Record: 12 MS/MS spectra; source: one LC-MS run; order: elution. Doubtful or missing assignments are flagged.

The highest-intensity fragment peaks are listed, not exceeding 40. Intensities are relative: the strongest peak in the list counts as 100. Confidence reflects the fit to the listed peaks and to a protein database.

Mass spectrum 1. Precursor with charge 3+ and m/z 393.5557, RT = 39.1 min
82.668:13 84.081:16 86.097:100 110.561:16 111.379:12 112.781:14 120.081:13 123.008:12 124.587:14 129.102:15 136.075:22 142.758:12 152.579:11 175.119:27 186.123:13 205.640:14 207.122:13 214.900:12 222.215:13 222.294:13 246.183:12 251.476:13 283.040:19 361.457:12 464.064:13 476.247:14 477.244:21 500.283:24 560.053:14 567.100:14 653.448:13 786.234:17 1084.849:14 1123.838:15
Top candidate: KGQYILSVDR (fairly high, 90%)
Calculated mass: 1177.6455 Da
Intensity explained: 36%
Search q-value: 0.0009
Precursor neutral mass: 1177.645 Da
Order not fixed by the main ion series: K1-G2, Q3-Y4, S7-D9
Fragment matches: [(84.081, "imm. K-NH3"), (86.097, "imm. L/I"), (136.075, "imm. Y"), (175.119, "y(1)"), (186.123, "b(2)"), (476.247, "y(4)"), (477.244, "b(4)")]

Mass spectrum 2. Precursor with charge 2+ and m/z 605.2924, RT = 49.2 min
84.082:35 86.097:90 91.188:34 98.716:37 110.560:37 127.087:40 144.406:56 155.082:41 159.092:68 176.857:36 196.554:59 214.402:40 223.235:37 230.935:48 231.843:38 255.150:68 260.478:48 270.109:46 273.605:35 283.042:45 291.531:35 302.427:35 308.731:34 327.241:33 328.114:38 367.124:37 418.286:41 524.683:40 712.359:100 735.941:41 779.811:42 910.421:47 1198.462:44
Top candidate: GPDDLYTVSSR (fairly high, 90%)
Calculated mass: 1208.5673 Da
Intensity explained: 26%
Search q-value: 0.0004
Precursor neutral mass: 1208.570 Da
Order not fixed by the main ion series: G1-P2, D4-L5, Y6-R11
Fragment matches: [(86.097, "imm. L/I"), (127.087, "a(2)"), (155.082, "b(2)"), (270.109, "b(3)"), (328.114, "internal-PDD"), (367.124, "b(4)-H2O"), (712.359, "y(6)")]

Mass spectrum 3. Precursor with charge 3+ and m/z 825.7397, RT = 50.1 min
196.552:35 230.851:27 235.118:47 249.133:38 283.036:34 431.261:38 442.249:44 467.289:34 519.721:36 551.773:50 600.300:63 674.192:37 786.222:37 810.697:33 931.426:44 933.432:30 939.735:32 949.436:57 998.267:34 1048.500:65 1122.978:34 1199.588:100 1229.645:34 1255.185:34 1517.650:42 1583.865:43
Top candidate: HPGVTVDNEVVEPSGQQLHNYR (low, 60%)
Precursor neutral mass: 2474.197 Da
Fragment matches: [(235.118, "b(2)"), (551.773, "y(9)²⁺"), (600.300, "y(10)²⁺"), (931.426, "b(9)-H2O"), (949.436, "b(9)"), (1048.500, "b(10)"), (1199.588, "y(10)")]

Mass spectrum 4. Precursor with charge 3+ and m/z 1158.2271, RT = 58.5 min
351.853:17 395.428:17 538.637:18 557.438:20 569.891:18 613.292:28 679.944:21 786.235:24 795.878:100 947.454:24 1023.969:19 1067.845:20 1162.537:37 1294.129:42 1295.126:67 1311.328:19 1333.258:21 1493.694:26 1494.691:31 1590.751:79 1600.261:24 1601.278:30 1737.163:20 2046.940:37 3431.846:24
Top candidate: TTAPATNTQPAIMKPTEEPPAYSQSQAQEQTR (low, 60%)
Precursor neutral mass: 3471.659 Da
Fragment matches: [(613.292, "internal-PATNTQ"), (795.878, "y(14)²⁺"), (947.454, "y(8)"), (1023.969, "y(18)²⁺"), (1162.537, "y(10)"), (1294.129, "y(23)²⁺"), (1493.694, "y(13)"), (1494.691, "y(13) isotope"), (1590.751, "y(14)"), (1600.261, "y(29)²⁺"), (2046.940, "y(18)")]

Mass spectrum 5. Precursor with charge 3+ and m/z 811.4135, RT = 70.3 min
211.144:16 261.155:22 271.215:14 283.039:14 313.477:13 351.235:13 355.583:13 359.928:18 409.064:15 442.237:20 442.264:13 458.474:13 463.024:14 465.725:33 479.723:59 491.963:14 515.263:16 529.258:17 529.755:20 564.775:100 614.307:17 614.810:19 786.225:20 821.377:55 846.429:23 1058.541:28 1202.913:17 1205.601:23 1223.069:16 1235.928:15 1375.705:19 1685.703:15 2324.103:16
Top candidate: IRYESGDHVAVFPTNDSALVNK (fairly high, 90%)
Calculated mass: 2431.2132 Da
Intensity explained: 48%
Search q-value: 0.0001
Precursor neutral mass: 2431.219 Da
Order not fixed by the main ion series: I1-D7, P13-V20, N21-K22
Fragment matches: [(261.155, "y(2)"), (479.723, "b(8)²⁺"), (529.258, "b(9)²⁺"), (564.775, "b(10)²⁺"), (614.307, "b(11)²⁺"), (614.810, "b(11)²⁺ isotope"), (821.377, "b(7)"), (1058.541, "y(10)"), (1205.601, "y(11)"), (1375.705, "y(13)")]

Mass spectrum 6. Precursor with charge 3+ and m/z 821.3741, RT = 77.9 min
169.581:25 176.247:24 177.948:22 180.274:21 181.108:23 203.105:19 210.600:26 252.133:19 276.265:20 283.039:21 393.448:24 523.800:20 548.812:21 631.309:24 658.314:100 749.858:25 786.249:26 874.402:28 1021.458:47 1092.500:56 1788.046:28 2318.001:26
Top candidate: KGESNAAPAANNNMAFDQYFSSK (low, 60%)
Precursor neutral mass: 2461.100 Da
Fragment matches: [(631.309, "y(5)"), (658.314, "b(7)"), (874.402, "y(7)"), (1021.458, "y(8)"), (1092.500, "y(9)")]

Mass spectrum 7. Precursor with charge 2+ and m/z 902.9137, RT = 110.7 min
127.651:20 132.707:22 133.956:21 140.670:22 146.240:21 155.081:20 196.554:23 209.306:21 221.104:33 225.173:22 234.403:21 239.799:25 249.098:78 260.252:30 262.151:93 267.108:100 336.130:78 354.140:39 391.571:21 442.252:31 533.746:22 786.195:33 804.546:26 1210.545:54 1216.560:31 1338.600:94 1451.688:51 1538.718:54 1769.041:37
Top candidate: EHSIGATVEEMMLDSR (fairly high, 90%)
Calculated mass: 1803.8131 Da
Intensity explained: 56%
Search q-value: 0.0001
Precursor neutral mass: 1803.813 Da
Order not fixed by the main ion series: E1-H2, G5-A6, T7-D14, S15-R16
Fragment matches: [(249.098, "b(2)-H2O"), (262.151, "y(2)"), (267.108, "b(2)"), (336.130, "b(3)-H2O"), (354.140, "b(3)"), (1210.545, "y(10)"), (1338.600, "y(12)"), (1451.688, "y(13)"), (1538.718, "y(14)")]

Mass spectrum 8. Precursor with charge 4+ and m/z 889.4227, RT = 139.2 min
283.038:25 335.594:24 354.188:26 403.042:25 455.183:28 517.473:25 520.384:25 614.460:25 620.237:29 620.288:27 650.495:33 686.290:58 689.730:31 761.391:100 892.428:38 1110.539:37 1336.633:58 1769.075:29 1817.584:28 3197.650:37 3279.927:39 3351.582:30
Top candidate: SAHEFNPENFLDEKGEFVKPEAFMPFSTGPR (low, 60%)
Precursor neutral mass: 3553.662 Da
Fragment matches: [(455.183, "internal-NPEN"), (620.288, "y(11)²⁺"), (686.290, "b(6)"), (761.391, "y(7)"), (892.428, "y(8)"), (1110.539, "y(10)"), (1336.633, "y(12)")]

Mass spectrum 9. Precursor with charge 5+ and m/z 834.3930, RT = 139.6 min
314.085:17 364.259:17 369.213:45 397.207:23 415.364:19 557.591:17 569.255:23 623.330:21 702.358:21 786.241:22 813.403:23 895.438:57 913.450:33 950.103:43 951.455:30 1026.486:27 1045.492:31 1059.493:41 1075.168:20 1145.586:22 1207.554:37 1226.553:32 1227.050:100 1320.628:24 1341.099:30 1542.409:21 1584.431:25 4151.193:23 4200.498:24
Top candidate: AFVHQSAATMYLPADIGDYTDFYSSRDHATNVGIMFR (low, 60%)
Precursor neutral mass: 4166.929 Da
Fragment matches: [(397.207, "internal-LPAD"), (569.255, "internal-PADIGD"), (623.330, "y(5)"), (895.438, "b(9)-H2O"), (913.450, "b(9)"), (950.103, "y(25)³⁺"), (1026.486, "b(19)²⁺"), (1145.586, "y(10)"), (1207.554, "b(11)"), (1226.553, "y(21)²⁺"), (1320.628, "b(12)")]

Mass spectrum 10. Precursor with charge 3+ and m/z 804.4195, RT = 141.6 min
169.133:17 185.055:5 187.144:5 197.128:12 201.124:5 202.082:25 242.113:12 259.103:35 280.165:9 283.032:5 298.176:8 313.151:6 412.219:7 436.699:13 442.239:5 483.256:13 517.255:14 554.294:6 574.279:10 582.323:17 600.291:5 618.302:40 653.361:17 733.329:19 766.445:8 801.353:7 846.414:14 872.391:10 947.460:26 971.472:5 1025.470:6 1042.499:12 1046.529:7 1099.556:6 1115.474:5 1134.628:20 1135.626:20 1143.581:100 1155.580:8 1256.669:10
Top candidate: NSGMPSGAVAVAILPVTLDTPMNR (high, 99%)
Calculated mass: 2410.2349 Da
Intensity explained: 75%
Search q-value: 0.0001
Precursor neutral mass: 2410.237 Da
Order not fixed by the main ion series: N1-S2, M4-V9, V11-A12, P21-R24
Fragment matches: [(169.133, "internal-PV-CO"), (185.055, "b(2)-NH3"), (197.128, "internal-PV"), (201.124, "internal-VT"), (202.082, "b(2)"), (242.113, "internal-PSG"), (259.103, "b(3)"), (280.165, "internal-PVT-H2O"), (298.176, "internal-PVT"), (313.151, "internal-PSGA"), (412.219, "internal-PSGAV"), (483.256, "internal-PSGAVA"), (517.255, "y(4)"), (600.291, "y(5)-H2O"), (618.302, "y(5)"), (733.329, "y(6)"), (801.353, "b(9)"), (846.414, "y(7)"), (872.391, "b(10)"), (947.460, "y(8)"), (1025.470, "b(12)-NH3"), (1042.499, "b(12)"), (1046.529, "y(9)"), (1143.581, "y(10)"), (1155.580, "b(13)"), (1256.669, "y(11)")]

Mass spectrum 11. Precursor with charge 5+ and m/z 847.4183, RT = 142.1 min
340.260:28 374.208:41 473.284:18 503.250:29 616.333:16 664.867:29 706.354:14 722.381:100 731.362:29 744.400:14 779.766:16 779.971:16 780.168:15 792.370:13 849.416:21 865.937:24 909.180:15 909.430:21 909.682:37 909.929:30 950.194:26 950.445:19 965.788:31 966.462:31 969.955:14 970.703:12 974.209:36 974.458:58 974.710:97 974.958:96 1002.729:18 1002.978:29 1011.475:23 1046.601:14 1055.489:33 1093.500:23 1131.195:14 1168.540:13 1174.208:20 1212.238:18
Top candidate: LILPYLELDMHSFDLGMENRDATDDRVTVEAAEAVQR (fairly high, 90%)
Calculated mass: 4232.0518 Da
Intensity explained: 40%
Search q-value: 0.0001
Precursor neutral mass: 4232.055 Da
Order not fixed by the main ion series: P4-L6, D9-M10, S12-D14, L15-D21, A22-D24, R26-E30, A31-E33, A34-R37
Fragment matches: [(340.260, "b(3)"), (374.208, "internal-LPY"), (473.284, "y(4)"), (503.250, "internal-PYLE"), (616.333, "internal-PYLEL"), (664.867, "y(12)²⁺"), (722.381, "y(13)²⁺"), (731.362, "internal-PYLELD"), (744.400, "y(7)"), (849.416, "y(23)³⁺"), (865.937, "y(16)²⁺"), (965.788, "y(26)³⁺"), (1011.475, "y(27)³⁺"), (1093.500, "y(29)³⁺"), (1131.195, "y(30)³⁺"), (1174.208, "y(31)³⁺")]

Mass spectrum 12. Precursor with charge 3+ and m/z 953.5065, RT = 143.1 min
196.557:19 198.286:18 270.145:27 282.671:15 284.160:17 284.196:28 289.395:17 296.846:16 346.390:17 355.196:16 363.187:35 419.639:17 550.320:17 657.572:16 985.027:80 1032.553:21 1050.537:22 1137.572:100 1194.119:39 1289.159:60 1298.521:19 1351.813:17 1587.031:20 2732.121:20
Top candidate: ALVSTISSMPFSEAEAHRLIEILSEK (low, 60%)
Precursor neutral mass: 2857.498 Da
Fragment matches: [(284.196, "b(3)"), (363.187, "y(3)"), (985.027, "y(17)²⁺"), (1050.537, "y(18)²⁺"), (1137.572, "y(20)²⁺"), (1194.119, "y(21)²⁺")]

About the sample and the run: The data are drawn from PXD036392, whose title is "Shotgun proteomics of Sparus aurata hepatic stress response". In terms of species, the sample is from Sparus aurata. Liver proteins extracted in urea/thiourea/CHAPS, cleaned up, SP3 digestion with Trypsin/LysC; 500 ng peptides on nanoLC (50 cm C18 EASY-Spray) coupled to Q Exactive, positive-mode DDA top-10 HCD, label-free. Sample conditions: material: liver; trial: overcrowding; time: 54 days. Digestion enzyme: trypsin. The measurements were made on Q Exactive.